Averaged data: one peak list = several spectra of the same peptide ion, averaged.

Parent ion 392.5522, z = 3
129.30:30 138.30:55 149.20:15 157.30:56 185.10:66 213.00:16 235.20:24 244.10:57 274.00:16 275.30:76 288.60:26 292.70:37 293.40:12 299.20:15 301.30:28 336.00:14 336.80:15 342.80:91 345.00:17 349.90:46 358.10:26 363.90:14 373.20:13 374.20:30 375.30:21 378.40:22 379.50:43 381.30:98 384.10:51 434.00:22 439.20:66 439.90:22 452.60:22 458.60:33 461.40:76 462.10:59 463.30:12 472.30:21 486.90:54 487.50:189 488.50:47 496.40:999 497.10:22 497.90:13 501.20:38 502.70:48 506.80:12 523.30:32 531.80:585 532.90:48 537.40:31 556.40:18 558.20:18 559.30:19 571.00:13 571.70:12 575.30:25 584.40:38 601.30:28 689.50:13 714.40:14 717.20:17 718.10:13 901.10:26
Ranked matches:
- LANYLNPDKK (secure)
Formula: C53H86N14O16 | Theoretical neutral mass: 1174.6346 Da | Cleavages seen: 6 of 9
Peak identities: 275.30 is y2, 601.30 is y5, 301.30 is y5++, 439.20 is y7++, 496.40 is y8++, 531.80 is y9++, 185.10 is b2, 462.10 is b4, 575.30 is b5, 487.50 is y4 or y8-H2O++, 463.30 is b4 isotope

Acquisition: Source organism: Escherichia coli. Fragmentation method: CID. Fragment tolerance: 0.5 m/z.